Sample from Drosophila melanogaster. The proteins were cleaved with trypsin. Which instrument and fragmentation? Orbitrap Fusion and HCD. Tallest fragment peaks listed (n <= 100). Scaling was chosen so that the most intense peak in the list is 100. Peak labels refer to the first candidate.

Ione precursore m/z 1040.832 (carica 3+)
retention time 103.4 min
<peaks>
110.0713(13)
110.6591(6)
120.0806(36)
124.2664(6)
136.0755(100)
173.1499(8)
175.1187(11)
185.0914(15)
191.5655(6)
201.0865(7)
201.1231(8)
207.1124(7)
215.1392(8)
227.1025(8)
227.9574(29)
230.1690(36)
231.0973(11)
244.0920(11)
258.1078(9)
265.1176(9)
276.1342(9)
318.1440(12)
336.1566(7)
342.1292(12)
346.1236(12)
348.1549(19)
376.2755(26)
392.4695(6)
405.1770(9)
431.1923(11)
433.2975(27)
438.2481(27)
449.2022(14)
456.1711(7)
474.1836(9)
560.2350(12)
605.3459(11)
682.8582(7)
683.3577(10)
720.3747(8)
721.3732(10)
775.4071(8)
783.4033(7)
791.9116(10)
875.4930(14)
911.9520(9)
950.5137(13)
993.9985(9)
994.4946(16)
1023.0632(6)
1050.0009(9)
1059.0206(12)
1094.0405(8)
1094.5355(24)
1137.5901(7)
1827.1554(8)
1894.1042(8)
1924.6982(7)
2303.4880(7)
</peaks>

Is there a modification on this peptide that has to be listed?
Yes, the peptide is modified: acetylation on the N-terminus and a TMT 6/10/11-plex tag on K25.

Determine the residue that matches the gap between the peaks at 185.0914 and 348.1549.
The peaks are 163.0635 apart, matching tyrosine (Y) with residue mass 163.0633.

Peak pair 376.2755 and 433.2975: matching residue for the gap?
Here the gap is 57.0220, a match for glycine (G) with its residue mass of 57.0215.

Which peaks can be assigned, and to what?
  376.28 y1
  433.30 y2
  605.35 y4
  875.49 y6
  438.25 y6^2
  1137.59 y8
  682.86 y10^2
  791.91 y12^2
  994.00 y15^2
  1094.04 y17^2
  185.09 b2
  348.15 b3
  449.20 b4
  783.40 y12-17^2
  911.95 y14-17^2
  1050.00 y16-17^2
  431.19 b4-18
  560.24 b5-18
  201.09 int AE
  231.10 int TE
  244.09 int DQ
  258.11 int QE
  265.12 int YT
  276.13 int FQ
  318.14 int AYT-18
  336.16 int AYT
  346.12 int TED
  405.18 int EFQ
  474.18 int TEDQ
  120.08 immonium F
  136.08 immonium Y
  230.17 tag ion
  683.36 y10^2 isotope
  994.49 y15^2 isotope

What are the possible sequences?
[+42.0106]-AAYTEDQLAEFQEAFNLFDNRGDGK[+229.1629]
Match confidence: 99%

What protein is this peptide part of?
Myosin-2 essential light chain (Mlc-c, P54357), residues 2 to 26.